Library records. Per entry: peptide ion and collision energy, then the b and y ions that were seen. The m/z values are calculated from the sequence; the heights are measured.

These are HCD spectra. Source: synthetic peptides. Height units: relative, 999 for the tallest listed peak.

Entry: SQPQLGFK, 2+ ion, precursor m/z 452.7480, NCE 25
147.1128 13 y1+
216.0979 335 b2+
294.1812 4 y2+
345.2027 180 y6++
351.2027 23 y3+
464.2867 46 y4+
592.3453 15 y5+
689.3981 999 y6+

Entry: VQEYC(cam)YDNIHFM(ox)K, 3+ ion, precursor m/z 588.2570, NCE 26
147.1128 167 y1+
228.1343 958 b2+
289.6414 50 y4++
294.1482 202 y2+
357.1768 266 b3+
441.2166 266 y3+
542.2501 263 y8++
578.2755 370 y4+
622.2654 540 y9++
703.7970 698 y10++
768.3183 999 y11++
805.4025 172 y6+
832.3476 136 y12++
920.4294 261 y7+
1083.4928 368 y8+
1243.5234 174 y9+

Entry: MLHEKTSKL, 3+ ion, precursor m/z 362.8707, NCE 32
132.1019 316 y1+
245.1318 33 b2+
260.1969 336 y2+
347.2289 244 y3+
382.1907 179 b3+
421.7402 999 y7++
448.2766 252 y4+
478.2822 195 y8++
576.3715 213 y5+
705.4141 331 y6+
842.4730 142 y7+

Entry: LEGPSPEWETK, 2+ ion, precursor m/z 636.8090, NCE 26
147.1128 400 y1+
243.1339 810 b2+
248.1605 229 y2+
300.1554 239 b3+
395.1925 91 y6++
484.2402 71 b5+
487.2349 348 y8++
515.7457 636 y9++
563.2824 218 y4+
692.3250 120 y5+
710.3356 119 b7+
789.3777 699 y6+
876.4098 264 y7+
973.4625 171 y8+
1030.4840 999 y9+

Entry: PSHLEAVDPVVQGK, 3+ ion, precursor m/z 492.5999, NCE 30
147.1128 128 y1+
185.0921 96 b2+
204.1343 145 y2+
282.6425 226 b5++
314.1949 952 y6++
318.1610 471 b6++
322.1510 130 b3+
332.1928 203 y3+
367.6952 68 b7++
371.7083 120 y7++
425.2087 345 b8++
431.2613 593 y4+
435.2350 141 b4+
473.7351 32 b9++
530.3297 290 y5+
564.2776 260 b5+
627.3824 999 y6+
635.3148 827 b6+
665.3435 35 b13++
734.3832 181 b7+
742.4094 285 y7+
841.4778 30 y8+
849.4101 297 b8+
912.5149 21 y9+
1045.5312 18 b10+

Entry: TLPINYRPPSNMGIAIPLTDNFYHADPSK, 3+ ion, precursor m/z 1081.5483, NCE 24
215.1390 104 b2+
312.1918 56 b3+
331.1976 274 y3+
446.2245 48 y4+
654.3206 65 y6+
721.3665 103 b13++
752.8570 807 y13++
777.9085 141 b14++
809.3990 110 y14++
813.4271 570 b15++
817.3839 60 y7+
858.4832 123 b7+
869.9691 279 b16++
1078.4952 55 y9+
1294.5698 82 y11+
1352.6631 54 y24++
1504.7067 999 y13+
1514.7529 86 y27++
1617.7908 53 y14+
1738.9309 109 b16+

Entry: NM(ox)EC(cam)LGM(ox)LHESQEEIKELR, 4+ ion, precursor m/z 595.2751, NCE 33
175.1190 207 y1+
262.0856 593 b2+
273.1739 145 y4++
288.2030 671 y2+
329.7159 346 y5++
391.1282 106 b3+
394.2372 86 y6++
417.2456 451 y3+
458.7585 64 y7++
466.5722 219 y11+++
504.2668 125 y12+++
522.7878 19 y8++
545.3406 719 y4+
551.1589 26 b4+
553.2786 111 y13+++
566.3038 233 y9++
572.2858 999 y14+++
609.9805 732 y15+++
630.8251 406 y10++
658.4246 354 y5+
663.3240 875 y16+++
699.3546 919 y11++
706.3383 119 y17+++
755.8966 292 y12++
787.4672 232 y6+
829.4143 105 y13++
857.9250 643 y14++
914.4671 311 y15++
916.5098 169 y7+
994.4824 34 y16++
1044.5684 28 y8+
1131.6005 178 y9+
1260.6431 132 y10+

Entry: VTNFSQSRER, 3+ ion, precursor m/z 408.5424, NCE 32
175.1190 390 y1+
201.1234 121 b2+
274.1510 12 y4++
304.1616 41 y2+
338.1803 234 y5++
381.6963 185 y6++
455.2305 310 y7++
462.2347 22 b4+
512.2520 872 y8++
525.2542 10 b9++
547.2947 41 y4+
562.7758 999 y9++
675.3533 18 y5+
762.3853 55 y6+
764.3574 9 b7+
909.4537 14 y7+

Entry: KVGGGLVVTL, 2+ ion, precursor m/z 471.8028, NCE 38
132.1019 879 y1+
228.1707 78 b2+
233.1496 999 y2+
285.1921 23 b3+
342.2136 25 b4+
399.2350 80 b5+
512.3191 669 b6+
611.3875 996 b7+
710.4559 293 b8+
811.5036 41 b9+

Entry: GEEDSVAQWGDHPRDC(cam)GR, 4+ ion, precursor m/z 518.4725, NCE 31
175.1190 111 y1+
187.0713 335 b2+
316.1139 15 b3+
332.1532 12 y5++
380.6796 98 y6++
392.1711 160 y3+
419.1844 16 y10+++
449.2090 747 y7++
461.8705 15 y11+++
485.5496 54 y12+++
506.7225 54 y8++
535.2332 494 y9++
585.9254 12 y15+++
628.2729 999 y10++
692.3022 410 y11++
727.8207 736 y12++
777.3549 71 y13++
820.8710 83 y14++
878.3845 33 y15++
897.4108 13 y7+

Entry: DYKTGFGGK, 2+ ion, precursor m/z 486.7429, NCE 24
147.1128 25 y1+
204.1343 25 y2+
261.1557 37 y3+
279.0975 62 b2+
347.6978 230 y7++
407.1925 20 b3+
408.2242 19 y4+
429.2294 999 y8++
465.2456 130 y5+
508.2402 37 b4+
565.2617 7 b5+
566.2933 517 y6+
694.3882 326 y7+
712.3301 14 b6+
769.3515 8 b7+
826.3730 17 b8+
857.4516 8 y8+

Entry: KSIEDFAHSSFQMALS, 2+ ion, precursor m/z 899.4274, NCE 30
110.0706 83 immonium H
216.1343 38 b2+
219.1339 96 y2+
290.1711 13 y3+
329.2183 26 b3+
421.2115 15 y4+
458.2609 33 b4+
464.7298 32 b8++
508.2458 42 b9++
551.7618 85 b10++
573.2878 68 b5+
625.2960 130 b11++
689.3253 999 b12++
720.3563 36 b6+
754.8456 564 b13++
790.3641 799 b14++
791.3934 84 b7+
846.9061 210 b15++
928.4523 125 b8+
1007.4615 54 y9+
1015.4843 67 b9+
1102.5164 34 b10+
1249.5848 85 b11+
1377.6433 44 b12+
1508.6838 14 b13+